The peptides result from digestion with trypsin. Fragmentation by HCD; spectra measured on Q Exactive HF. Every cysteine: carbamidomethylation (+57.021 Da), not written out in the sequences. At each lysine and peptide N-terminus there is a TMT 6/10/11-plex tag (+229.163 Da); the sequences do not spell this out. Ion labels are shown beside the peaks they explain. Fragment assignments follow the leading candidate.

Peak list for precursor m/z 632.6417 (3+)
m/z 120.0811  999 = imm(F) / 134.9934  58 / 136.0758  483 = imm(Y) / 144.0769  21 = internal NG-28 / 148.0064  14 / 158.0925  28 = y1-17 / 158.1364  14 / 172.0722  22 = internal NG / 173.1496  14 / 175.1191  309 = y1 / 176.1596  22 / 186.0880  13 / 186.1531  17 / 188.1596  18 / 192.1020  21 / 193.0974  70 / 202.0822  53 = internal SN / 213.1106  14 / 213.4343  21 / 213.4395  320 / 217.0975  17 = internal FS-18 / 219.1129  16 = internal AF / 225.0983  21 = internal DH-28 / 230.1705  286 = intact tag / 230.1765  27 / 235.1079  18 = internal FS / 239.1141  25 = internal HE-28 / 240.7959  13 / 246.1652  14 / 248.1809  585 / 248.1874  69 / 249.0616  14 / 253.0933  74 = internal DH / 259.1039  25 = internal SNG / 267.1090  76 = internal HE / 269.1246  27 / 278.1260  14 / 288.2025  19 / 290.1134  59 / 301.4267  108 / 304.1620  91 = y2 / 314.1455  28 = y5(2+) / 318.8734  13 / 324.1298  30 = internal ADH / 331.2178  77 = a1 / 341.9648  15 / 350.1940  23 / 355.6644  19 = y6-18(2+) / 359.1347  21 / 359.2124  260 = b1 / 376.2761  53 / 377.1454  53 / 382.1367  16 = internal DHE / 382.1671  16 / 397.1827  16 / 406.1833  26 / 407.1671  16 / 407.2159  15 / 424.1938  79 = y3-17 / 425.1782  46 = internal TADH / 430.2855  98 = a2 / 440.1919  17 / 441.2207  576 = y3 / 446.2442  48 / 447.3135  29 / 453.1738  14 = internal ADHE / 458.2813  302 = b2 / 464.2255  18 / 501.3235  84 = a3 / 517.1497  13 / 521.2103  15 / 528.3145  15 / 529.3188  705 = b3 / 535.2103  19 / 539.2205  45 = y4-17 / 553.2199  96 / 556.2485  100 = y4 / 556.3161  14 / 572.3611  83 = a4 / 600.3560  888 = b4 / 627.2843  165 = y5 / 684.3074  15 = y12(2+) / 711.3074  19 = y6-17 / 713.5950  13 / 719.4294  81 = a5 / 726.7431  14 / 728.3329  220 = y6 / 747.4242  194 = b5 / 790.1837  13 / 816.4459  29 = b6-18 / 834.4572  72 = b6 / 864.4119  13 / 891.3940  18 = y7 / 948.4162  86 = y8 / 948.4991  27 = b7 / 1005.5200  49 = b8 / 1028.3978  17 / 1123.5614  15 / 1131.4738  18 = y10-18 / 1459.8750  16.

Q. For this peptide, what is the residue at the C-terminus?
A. It is arginine (R).

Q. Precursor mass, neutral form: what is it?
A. The m/z less the proton mass (1.00728), all multiplied by 3, is 1894.903 Da.

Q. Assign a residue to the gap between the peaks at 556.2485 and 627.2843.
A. Between the peaks lies a gap of 71.0358, matching alanine (A), for which the residue mass is 71.0371.

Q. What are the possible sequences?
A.
  EVAAFSNGYTADHER: secure